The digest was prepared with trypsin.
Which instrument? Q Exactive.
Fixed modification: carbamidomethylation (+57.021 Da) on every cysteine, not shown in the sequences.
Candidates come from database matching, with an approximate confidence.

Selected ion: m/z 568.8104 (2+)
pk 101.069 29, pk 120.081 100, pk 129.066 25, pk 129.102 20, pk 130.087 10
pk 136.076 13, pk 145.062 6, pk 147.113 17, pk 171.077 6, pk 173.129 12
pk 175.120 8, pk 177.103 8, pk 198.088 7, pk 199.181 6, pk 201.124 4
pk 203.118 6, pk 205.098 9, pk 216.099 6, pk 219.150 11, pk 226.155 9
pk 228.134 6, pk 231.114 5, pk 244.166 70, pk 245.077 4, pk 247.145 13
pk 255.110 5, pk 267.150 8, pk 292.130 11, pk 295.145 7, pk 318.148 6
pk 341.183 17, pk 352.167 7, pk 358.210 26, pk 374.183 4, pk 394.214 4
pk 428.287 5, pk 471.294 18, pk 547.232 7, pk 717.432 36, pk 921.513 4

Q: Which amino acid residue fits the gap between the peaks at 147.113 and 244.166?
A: The spacing of 97.053 matches proline (P), whose residue mass is 97.053.

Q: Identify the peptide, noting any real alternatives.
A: GASGFFVLNPK
Conf.: confident, 99%

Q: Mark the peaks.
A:
F immonium: 120.081
b2: 129.066
y1-H2O: 129.102
y1-NH3: 130.087
internal SG: 145.062
y1: 147.113
internal GF-CO: 177.103
b3-H2O: 198.088
internal GF: 205.098
b3: 216.099
internal FV-CO: 219.150
y2-H2O: 226.155
internal LN: 228.134
y2: 244.166
internal FV: 247.145
b4-H2O: 255.110
internal FF-CO: 267.150
internal SGF: 292.130
internal FF: 295.145
y3-NH3: 341.183
internal GFF: 352.167
y3: 358.210
internal FFV: 394.214
y4: 471.294
y6: 717.432

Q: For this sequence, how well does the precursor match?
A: theoretical_mz=568.8086; error=+3.2 ppm.

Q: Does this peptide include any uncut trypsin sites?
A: No, none.